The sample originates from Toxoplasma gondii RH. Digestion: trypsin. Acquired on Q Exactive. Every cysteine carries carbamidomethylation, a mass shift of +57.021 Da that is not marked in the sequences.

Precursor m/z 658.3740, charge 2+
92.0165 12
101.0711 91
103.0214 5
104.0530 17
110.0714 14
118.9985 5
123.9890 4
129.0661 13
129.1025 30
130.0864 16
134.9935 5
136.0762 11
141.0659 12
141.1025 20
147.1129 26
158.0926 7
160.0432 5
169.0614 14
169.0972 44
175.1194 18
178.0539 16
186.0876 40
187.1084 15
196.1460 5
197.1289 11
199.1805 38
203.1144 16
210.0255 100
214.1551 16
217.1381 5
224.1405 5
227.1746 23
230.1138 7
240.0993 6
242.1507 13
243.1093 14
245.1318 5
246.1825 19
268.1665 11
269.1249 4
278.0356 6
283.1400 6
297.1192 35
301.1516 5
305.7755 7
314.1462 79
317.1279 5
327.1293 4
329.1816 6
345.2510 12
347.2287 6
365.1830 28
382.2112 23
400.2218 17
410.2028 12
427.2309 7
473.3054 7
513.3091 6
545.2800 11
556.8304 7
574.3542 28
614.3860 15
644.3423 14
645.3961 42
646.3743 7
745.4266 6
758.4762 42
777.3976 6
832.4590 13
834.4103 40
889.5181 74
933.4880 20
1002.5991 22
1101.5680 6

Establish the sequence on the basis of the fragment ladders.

Precursor neutral mass is 1314.733 Da (m/z 658.3740, charge state 2+).

y-ion series, C-terminus onward, starting at 19.018 (water plus a proton):
y1 147.1129: +128.0951 = K
y2 246.1825: +99.0696 = V
y3 345.2510: +99.0685 = V
y4 473.3054: +128.0544 = Q
y5 574.3542: +101.0488 = T
y6 645.3961: +71.0419 = A
y7 758.4762: +113.0801 = L/I
y8 889.5181: +131.0419 = M
y9 1002.5991: +113.0810 = L/I
Between the last y ion and the whole peptide (MH+): 313.14 = unidentified residues

b series from the N-terminal end, starting value H+ (1.007):
b2 186.0876: +185.0803 = a gap that may be A + N, or G + Q (this step gives no order)
b3 314.1462: +128.0586 = Q
b4 427.2309: +113.0847 = L/I

These singly charged ions give only part of the sequence: (185.0803 Da)QLMLATQVVK. I and L are not distinguished.

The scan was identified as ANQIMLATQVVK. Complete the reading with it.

185.0803 = AN (calculated 185.080)
Total: 1314.733 Da calculated, 1314.733 Da from the precursor.

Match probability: 99%
Fragment ions:
y1	147.1129
y2	246.1825
y3	345.2510
y4	473.3054
y5	574.3542
y6	645.3961
y7	758.4762
y8	889.5181
y9	1002.5991
b2	186.0876
b3	314.1462
b4	427.2309
y1-H2O	129.1025
y1-NH3	130.0864
y10-H2O^2	556.8304
b2-NH3	169.0614
b3-NH3	297.1192
b4-NH3	410.2028
a2	158.0926
internal-ATQ-H2O	283.1400
internal-ATQ	301.1516
internal-TQV	329.1816
internal-ATQV	400.2218
imm Q	101.0711
imm M	104.0530
Looks chimeric with: DVPAVGMSVGVER, 2+, precursor 658.34. Ions: y1 175.1194, y7 777.3976, y8 834.4103, y9 933.4880, y11 1101.5680